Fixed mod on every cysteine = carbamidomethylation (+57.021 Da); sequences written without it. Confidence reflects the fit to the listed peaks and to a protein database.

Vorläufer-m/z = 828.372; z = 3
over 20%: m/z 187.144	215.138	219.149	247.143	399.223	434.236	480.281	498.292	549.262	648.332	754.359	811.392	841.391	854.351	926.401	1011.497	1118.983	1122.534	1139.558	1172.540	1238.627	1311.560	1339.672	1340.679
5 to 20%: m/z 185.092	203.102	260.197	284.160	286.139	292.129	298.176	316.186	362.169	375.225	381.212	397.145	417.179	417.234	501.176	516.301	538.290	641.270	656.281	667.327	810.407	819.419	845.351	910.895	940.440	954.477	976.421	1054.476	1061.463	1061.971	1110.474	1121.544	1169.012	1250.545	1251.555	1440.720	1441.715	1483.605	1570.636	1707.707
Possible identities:
#1 FVDGLMIHSGDPCNEYVN(+0.98)SATR (99%)
PTMs: deamidation on N18
Calculated monoisotopic mass: 2482.0893 Da
Bond coverage: 14 of 21
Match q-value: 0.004
Protein: 40S ribosomal protein S3 (NEZAVI_LOCUS4029, A0A9P0GZE3)
Neutral mass: 2482.094 Da
Peaks accounted for: 434.24 = y(4), 549.26 = y(5) +N(+0.98), 648.33 = y(6) +V, 811.39 = y(7) +Y, 940.44 = y(8) +E, 1054.48 = y(9) +N, 1311.56 = y(11) +PC, 656.28 = y(11)^2, 1483.61 = y(13) +GD, 1570.64 = y(14) +S, 1707.71 = y(15) +H, 854.35 = y(15)^2, 910.90 = y(16)^2 +I, 976.42 = y(17)^2 +M, 1061.46 = y(19)^2 +GL, 1118.98 = y(20)^2 +D, 247.14 = b(2) +FV, 362.17 = b(3) +D, 1172.54 = b(11), 845.35 = y(15)-H2O^2, 1110.47 = y(20)-NH3^2, 219.15 = a(2), 286.14 = internal-DGL, 397.15 = internal-HSGD, 417.18 = internal-DGLM, 501.18 = internal-PCNE, 1061.97 = y(19)^2 isotope

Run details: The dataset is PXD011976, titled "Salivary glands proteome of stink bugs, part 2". The sample was taken from Nezara viridula. The sample: material: salivary glands; sex and stage: mature female; extract: soluble protein extract, trypsin digest. Enzyme: trypsin. The experiment used Q Exactive Plus as its mass spectrometer.